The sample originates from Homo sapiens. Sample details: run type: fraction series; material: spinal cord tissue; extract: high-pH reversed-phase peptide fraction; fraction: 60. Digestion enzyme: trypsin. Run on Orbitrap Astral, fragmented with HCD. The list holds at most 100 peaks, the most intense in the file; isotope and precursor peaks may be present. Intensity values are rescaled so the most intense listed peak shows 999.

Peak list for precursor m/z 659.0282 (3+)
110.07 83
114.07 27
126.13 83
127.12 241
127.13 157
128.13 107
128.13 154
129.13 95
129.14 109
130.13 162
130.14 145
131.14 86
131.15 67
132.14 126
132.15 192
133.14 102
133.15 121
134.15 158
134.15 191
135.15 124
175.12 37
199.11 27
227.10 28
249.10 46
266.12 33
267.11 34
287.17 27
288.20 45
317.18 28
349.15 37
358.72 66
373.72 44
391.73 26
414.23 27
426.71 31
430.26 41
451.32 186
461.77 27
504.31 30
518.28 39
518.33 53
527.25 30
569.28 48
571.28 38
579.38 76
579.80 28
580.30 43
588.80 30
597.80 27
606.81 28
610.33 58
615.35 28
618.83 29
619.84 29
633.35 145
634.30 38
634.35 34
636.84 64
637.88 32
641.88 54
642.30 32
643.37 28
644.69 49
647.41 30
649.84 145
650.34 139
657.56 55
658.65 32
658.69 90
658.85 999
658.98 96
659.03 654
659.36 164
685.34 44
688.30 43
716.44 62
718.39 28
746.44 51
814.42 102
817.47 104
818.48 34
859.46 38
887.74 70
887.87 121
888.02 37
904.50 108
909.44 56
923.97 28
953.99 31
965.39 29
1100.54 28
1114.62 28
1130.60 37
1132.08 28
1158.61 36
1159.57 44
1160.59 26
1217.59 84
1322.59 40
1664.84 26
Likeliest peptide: [TMTpro]-NVDLASPEEHQK[TMTpro] (0.99)
Precursor neutral mass: 1974.063 Da; Residues the ladder does not order: N1-V2, P7-E8
Fragment assignments: 659.03: precursor+++, 127.12: reporter, 132.15: reporter, 134.15: reporter, 451.32: y1, 659.36: precursor+++ M+1, 130.13: reporter, 134.15: reporter, 127.13: reporter, 128.13: reporter, 633.35: b3, 130.14: reporter, 132.14: reporter, 135.15: reporter, 133.15: reporter, 129.14: reporter, 904.50: b6, 128.13: reporter, 817.47: b5, 133.14: reporter, 129.13: reporter, 131.14: reporter, 126.13: reporter, 110.07: imm H, 579.38: y2, 131.15: reporter, 358.72: y3++, 716.44: y3, 518.33: b2, 746.44: b4, 1130.60: b8, 1158.61: y7, 818.48: b5 M+1, 606.81: y8-NH3++, 615.35: b3-H2O, 414.23: y4-H2O++